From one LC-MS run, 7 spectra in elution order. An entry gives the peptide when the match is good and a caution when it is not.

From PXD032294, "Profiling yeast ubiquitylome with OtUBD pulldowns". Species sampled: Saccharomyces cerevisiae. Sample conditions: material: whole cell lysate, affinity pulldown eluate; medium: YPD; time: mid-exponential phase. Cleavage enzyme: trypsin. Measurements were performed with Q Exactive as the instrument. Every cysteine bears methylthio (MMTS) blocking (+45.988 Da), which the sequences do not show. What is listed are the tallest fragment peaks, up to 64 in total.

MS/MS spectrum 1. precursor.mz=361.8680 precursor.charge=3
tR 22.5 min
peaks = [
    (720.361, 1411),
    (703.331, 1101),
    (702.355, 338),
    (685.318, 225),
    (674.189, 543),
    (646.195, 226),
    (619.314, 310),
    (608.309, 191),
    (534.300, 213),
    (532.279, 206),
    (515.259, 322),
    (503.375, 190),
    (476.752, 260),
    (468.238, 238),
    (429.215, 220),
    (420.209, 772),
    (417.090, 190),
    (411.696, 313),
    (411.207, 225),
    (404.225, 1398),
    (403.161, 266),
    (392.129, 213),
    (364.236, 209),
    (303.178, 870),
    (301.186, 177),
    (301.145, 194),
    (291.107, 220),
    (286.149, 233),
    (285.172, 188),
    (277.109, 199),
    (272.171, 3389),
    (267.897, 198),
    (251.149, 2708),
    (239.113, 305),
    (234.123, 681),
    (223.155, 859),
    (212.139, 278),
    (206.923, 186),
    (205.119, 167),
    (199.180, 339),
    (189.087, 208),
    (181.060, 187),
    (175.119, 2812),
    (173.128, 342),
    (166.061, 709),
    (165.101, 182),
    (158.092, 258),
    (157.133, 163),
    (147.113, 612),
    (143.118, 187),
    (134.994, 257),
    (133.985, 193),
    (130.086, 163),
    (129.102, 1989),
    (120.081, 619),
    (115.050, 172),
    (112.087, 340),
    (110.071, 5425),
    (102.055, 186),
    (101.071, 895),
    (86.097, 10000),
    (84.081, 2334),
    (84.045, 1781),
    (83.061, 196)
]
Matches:
  ILHTSQTQR 99%
Modifications: none; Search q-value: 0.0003; Protein: Sister chromatid cohesion protein PDS5 (PDS5, Q04264); Location: 1183-1191; Organism: Saccharomyces cerevisiae; Residues whose order the peaks leave open: none
Marked peaks: imm Q-NH3 (84.05), imm L/I (86.10), imm Q (101.07), imm H (110.07), imm R-NH3 (112.09), y1-NH3 (158.09), y1 (175.12), int TS (189.09), a2 (199.18), int LH-CO (223.16), int HT (239.11), int LH (251.15), y2-NH3 (286.15), y2 (303.18), b3 (364.24), y3 (404.23), y7-H2O++ (420.21), y7++ (429.22), y8-H2O++ (476.75), y4-NH3 (515.26), y4 (532.28), b5-H2O (534.30), y5 (619.31), y6-H2O (702.36), y6-NH3 (703.33), y6 (720.36)

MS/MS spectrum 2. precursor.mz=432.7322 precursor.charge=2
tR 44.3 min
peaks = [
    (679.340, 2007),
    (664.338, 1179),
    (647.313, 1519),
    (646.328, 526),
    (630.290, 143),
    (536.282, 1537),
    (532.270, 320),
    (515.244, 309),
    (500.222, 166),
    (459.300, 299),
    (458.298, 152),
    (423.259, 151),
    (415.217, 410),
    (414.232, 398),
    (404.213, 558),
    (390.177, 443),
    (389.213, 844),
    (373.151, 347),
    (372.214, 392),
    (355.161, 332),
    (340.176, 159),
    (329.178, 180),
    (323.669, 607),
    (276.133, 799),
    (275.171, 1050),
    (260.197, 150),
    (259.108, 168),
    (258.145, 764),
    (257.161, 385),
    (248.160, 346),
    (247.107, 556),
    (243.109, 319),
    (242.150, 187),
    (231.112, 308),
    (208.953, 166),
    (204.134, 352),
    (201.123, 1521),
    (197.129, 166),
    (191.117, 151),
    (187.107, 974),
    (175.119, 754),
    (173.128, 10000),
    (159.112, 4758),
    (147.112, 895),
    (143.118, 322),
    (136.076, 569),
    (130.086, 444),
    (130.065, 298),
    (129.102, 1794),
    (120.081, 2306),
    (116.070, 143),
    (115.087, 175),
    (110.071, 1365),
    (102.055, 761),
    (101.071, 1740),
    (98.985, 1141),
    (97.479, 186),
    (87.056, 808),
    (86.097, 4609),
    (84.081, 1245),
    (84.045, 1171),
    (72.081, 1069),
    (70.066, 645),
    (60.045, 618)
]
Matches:
  SLQFNQK 99%
Modifications: none; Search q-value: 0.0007; Protein: Peroxisomal targeting signal receptor (PEX5, P35056); Location: 25-31; Organism: Saccharomyces cerevisiae; Residues whose order the peaks leave open: S1-L2
Marked peaks: a1 (60.05), imm Q-NH3 (84.05), imm K-NH3 (84.08), imm L/I (86.10), imm N (87.06), imm Q (101.07), imm F (120.08), y1-H2O (129.10), y1-NH3 (130.09), y1 (147.11), a2 (173.13), b2 (201.12), int LQ (242.15), int NQ (243.11), y2-H2O (257.16), y2-NH3 (258.15), y2 (275.17), int QF (276.13), b3 (329.18), y3 (389.21), int QFN (390.18), y4 (536.28), y5-NH3 (647.31), y5 (664.34)

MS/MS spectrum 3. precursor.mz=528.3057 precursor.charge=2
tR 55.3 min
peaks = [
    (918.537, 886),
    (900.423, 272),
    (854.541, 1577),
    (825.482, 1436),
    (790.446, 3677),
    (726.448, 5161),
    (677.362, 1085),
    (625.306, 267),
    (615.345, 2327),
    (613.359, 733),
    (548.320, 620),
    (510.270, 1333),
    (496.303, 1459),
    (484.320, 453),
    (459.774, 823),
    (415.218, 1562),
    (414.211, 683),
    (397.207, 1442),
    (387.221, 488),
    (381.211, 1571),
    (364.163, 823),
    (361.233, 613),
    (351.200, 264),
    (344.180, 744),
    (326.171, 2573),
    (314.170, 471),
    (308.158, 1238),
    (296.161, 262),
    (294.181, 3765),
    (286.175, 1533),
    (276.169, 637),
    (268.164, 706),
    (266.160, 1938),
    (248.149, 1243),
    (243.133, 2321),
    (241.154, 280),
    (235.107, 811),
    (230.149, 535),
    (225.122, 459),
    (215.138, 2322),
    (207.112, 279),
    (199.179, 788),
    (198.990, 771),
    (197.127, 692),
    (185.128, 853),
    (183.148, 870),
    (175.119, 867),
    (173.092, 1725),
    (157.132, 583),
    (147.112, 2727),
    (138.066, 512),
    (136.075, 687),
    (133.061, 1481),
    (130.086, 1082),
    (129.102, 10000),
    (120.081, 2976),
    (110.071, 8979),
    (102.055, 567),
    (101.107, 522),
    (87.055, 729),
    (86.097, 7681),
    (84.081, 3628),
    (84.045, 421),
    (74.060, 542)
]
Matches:
  HKLEIM[Oxidation]LR 99%
Modifications: oxidation on M6; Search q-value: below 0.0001; Protein: Protein ECM21 (ECM21, P38167); Location: 841-848; Organism: Saccharomyces cerevisiae; Residues whose order the peaks leave open: I5-L7
Marked peaks: imm E-H2O (84.05), imm K-NH3 (84.08), imm L/I (86.10), imm K (101.11), imm E (102.06), imm H (110.07), y1 (175.12), b2-H2O (248.15), b2 (266.16), b3-H2O (361.23), y7++ (459.77), y4-CH4SO (484.32), parent-CH4SO++ (496.30), y4 (548.32), y5 (677.36), y6-CH4SO (726.45), y6 (790.45), y7-CH4SO (854.54), y7 (918.54)

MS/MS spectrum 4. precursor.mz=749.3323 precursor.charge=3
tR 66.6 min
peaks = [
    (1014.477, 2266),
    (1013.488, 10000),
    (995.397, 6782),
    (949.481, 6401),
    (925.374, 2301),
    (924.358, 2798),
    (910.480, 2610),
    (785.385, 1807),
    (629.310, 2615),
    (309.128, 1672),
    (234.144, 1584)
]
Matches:
  GGGHHSFEDAHTPMLQM[Oxidation]YSK 80%
  GGGHHSFEDAHTPM[Oxidation]LQMYSK 5%
Too few site-determining ions to place the modification firmly.
Protein: Fatty acid synthase subunit beta (FAS1, P07149); Location: 737-756; Organism: Saccharomyces cerevisiae
Marked peaks (top candidate): y2 (234.14), b4 (309.13), y6 (785.39), b9 (924.36), y8-CH4SO (949.48), b10 (995.40), y8 (1013.49)

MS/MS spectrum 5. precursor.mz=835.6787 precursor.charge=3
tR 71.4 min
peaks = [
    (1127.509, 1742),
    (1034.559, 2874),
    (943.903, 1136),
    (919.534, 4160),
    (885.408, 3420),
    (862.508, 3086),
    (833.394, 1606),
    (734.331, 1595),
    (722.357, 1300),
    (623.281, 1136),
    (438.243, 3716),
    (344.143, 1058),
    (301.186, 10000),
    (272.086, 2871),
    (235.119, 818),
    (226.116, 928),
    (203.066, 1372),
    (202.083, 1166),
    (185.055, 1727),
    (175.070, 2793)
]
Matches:
  DSSNSEDSEDEEM[Oxidation]DGPTLLHPGK 90%
Modifications: oxidation on M13; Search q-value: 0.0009; Protein: IML2-like protein YKR018C (YKR018C, P36114); Location: 373-395; Organism: Saccharomyces cerevisiae; Residues whose order the peaks leave open: D1-S2, S3-M13, P16-L19, P21-K23
Marked peaks: a2 (175.07), b2-H2O (185.06), int SN (202.08), b2 (203.07), int HP (235.12), b3-H2O (272.09), y3 (301.19), y4 (438.24), y8 (862.51), y9 (919.53), y10 (1034.56)
Looks chimeric with: LDDEANQYVEATM[Oxidation]R (2+, m/z 835.87): b3 (344.14), y5 (623.28), y7 (885.41), y9 (1127.51)

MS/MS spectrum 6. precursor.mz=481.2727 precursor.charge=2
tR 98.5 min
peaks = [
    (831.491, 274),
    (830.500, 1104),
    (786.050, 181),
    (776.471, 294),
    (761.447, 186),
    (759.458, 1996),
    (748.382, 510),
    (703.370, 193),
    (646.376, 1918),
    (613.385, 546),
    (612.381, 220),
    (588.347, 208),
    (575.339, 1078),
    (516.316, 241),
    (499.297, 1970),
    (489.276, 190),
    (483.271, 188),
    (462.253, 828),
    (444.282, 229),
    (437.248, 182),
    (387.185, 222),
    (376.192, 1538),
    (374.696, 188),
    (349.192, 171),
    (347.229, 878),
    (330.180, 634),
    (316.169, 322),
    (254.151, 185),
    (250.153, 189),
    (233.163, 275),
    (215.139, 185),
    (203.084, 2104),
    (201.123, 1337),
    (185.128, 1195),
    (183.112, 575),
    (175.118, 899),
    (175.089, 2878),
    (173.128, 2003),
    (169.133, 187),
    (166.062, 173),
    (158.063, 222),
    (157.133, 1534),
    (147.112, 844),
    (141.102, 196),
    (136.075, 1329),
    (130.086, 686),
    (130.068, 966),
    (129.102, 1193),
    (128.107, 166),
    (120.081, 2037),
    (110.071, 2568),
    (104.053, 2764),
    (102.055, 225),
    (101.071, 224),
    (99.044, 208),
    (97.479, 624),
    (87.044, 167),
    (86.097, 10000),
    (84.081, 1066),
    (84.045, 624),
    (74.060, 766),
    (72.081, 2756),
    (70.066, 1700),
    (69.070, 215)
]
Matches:
  MALAIDSIK 99%
Modifications: none; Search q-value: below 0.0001; Protein: Dolichyl-phosphate beta-glucosyltransferase (ALG5, P40350); Location: 303-311; Organism: Saccharomyces cerevisiae; Residues whose order the peaks leave open: S7-I8
Marked peaks: imm K-NH3 (84.08), imm L/I (86.10), imm M (104.05), y1-H2O (129.10), y1-NH3 (130.09), y1 (147.11), int AL-CO (157.13), int SI-CO (173.13), a2 (175.09), int SI-H2O (183.11), int AL (185.13), int SI (201.12), b2 (203.08), b3 (316.17), y3 (347.23), int AIDS (387.19), y4 (462.25), y5 (575.34), y6 (646.38), y7 (759.46), y8 (830.50)

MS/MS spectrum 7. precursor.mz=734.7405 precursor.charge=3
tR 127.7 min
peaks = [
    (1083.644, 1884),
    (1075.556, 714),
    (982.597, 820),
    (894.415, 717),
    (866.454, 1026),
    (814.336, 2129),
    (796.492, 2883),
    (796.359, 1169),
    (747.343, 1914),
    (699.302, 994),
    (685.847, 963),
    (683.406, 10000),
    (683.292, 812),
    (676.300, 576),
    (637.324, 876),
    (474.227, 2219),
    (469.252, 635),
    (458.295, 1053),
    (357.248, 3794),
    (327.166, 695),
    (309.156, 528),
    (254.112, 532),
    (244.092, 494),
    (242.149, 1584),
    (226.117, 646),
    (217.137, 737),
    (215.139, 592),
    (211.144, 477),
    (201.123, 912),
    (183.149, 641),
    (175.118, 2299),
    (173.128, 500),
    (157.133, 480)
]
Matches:
  LQTAM[Oxidation]SLGTVTTSVLPQTPLK 90%
Modifications: oxidation on M5; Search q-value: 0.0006; Protein: Myosin-2 (MYO2, P19524); Location: 1080-1100; Organism: Saccharomyces cerevisiae; Residues whose order the peaks leave open: L1-Q2, T3-T11, S13-V14, P16-Q17, P19-K21
Marked peaks: int SL-CO (173.13), int LP-CO (183.15), int SL (201.12), int LP (211.14), int PQ (226.12), b2 (242.15), int PQT-H2O (309.16), int PQT (327.17), y3 (357.25), y4 (458.30), y6 (683.41), y7 (796.49), y9 (982.60), y10 (1083.64)